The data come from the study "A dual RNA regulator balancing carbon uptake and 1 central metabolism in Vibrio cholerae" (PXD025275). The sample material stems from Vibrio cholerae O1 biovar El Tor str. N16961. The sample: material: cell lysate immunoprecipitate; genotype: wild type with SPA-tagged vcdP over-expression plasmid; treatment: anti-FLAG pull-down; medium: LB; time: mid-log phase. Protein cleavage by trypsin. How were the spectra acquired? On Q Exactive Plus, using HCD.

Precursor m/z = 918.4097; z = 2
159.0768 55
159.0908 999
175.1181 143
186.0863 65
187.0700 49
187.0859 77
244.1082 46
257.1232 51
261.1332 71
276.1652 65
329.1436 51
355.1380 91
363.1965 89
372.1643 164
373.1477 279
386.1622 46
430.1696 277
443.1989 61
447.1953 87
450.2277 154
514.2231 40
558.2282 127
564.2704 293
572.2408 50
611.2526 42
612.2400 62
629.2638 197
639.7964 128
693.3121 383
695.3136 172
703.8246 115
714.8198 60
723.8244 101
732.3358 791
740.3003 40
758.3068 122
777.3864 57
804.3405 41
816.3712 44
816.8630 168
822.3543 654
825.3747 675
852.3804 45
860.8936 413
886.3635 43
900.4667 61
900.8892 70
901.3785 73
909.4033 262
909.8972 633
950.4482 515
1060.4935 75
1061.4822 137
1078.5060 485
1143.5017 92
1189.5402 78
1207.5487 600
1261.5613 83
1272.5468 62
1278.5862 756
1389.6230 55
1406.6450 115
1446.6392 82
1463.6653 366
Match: DAWGQAEQKEENSSTR [99%]
Mods: none
Precursor error: -1.8 ppm
Explained intensity: 95%
Backbone bonds with an ion: 15 of 15
Protein: ATP-dependent protease ATPase subunit HslU (hslU, Q9KNQ7)
Taxon: Vibrio cholerae
Observed mass: 1834.805 Da
Fragment matches:
* 159.0768 = a2
* 159.0908 = Imm-W
* 175.1181 = y1
* 186.0863 = internal GQ
* 187.0700 = b2
* 244.1082 = internal WG
* 257.1232 = internal GQA
* 276.1652 = y2
* 329.1436 = internal QAE
* 355.1380 = b3-H2O
* 363.1965 = y3
* 372.1643 = internal WGQ
* 373.1477 = b3
* 386.1622 = internal GQAE
* 430.1696 = b4
* 443.1989 = internal AWGQ
* 450.2277 = y4
* 558.2282 = b5
* 564.2704 = y5
* 611.2526 = b6-H2O
* 612.2400 = b6-NH3
* 629.2638 = b6
* 639.7964 = y11++
* 693.3121 = y6
* 695.3136 = y12-NH3++
* 703.8246 = y12++
* 723.8244 = y13-NH3++
* 732.3358 = y13++
* 740.3003 = b7-H2O
* 758.3068 = b7
* 804.3405 = y7-H2O
* 816.3712 = y14-H2O++
* 816.8630 = y14-NH3++
* 822.3543 = y7
* 825.3747 = y14++
* 852.3804 = y15-NH3++
* 860.8936 = y15++
* 886.3635 = b8
* 909.4033 = parent-H2O++
* 909.8972 = parent-NH3++
* 950.4482 = y8
* 1060.4935 = y9-H2O
* 1061.4822 = y9-NH3
* 1078.5060 = y9
* 1143.5017 = b10
* 1189.5402 = y10-H2O
* 1207.5487 = y10
* 1261.5613 = y11-NH3
* 1272.5468 = b11
* 1278.5862 = y11
* 1389.6230 = y12-NH3
* 1406.6450 = y12
* 1446.6392 = y13-NH3
* 1463.6653 = y13